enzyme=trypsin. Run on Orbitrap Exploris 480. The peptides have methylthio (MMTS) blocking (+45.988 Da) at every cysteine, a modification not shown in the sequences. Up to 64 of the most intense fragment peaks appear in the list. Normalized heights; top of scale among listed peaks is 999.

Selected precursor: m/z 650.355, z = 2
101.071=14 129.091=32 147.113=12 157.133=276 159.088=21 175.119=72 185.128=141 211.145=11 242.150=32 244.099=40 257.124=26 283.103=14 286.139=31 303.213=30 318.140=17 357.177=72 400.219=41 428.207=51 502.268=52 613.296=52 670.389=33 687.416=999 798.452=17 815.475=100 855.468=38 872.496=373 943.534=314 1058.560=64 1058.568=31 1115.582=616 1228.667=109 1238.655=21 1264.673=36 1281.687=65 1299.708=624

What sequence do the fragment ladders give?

The precursor m/z of 650.355 at charge 2+ translates to a neutral mass of 1298.695 Da.

y ladder, starting at 19.018 for water plus a proton, read from the C-terminus:
y1 175.119: +156.101 = R
y2 303.213: +128.094 = K
y 687.416: +384.203 = residues left unassigned
y 815.475: +128.059 = Q
y 872.496: +57.021 = G
y 943.534: +71.038 = A
y 1058.560: +115.026 = tentatively D
y 1115.582: +57.022 = G
y 1228.667: +113.085 = L/I
Gap between the last y ion and the whole peptide (MH+): 71.04 = A

The b ions, taken from the N-terminus, build up from a proton (1.007):
b2 185.128: +184.121 = tentatively A + L/I, order unknown
b3 242.150: +57.022 = G
b4 357.177: +115.027 = tentatively D
b 613.296: +256.119 = tentatively Q + Q

The steps fix ALG{115.027}AGQ{384.203}KR, where a mass stands for residues that they leave open. Read L as L or I.

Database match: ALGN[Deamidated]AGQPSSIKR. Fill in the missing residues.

115.027 = N[Deamidated] (calculated 115.027)
384.203 = PSSI (calculated 384.201)
The whole peptide comes to 1298.694 Da, against 1298.695 measured.

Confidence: secure, 99%
Marked peaks:
101.07 → imm Q
157.13 → a(2)
175.12 → y(1)
185.13 → b(2)
242.15 → b(3)
257.12 → int(AGQ)
286.14 → int(LGN[Deamidated])
303.21 → y(2)
357.18 → b(4)
613.30 → b(7)
670.39 → y(6)-NH3
687.42 → y(6)
798.45 → y(7)-NH3
815.48 → y(7)
855.47 → y(8)-NH3
872.50 → y(8)
943.53 → y(9)
1058.56 → y(10)
1115.58 → y(11)
1228.67 → y(12)
1299.71 → precursor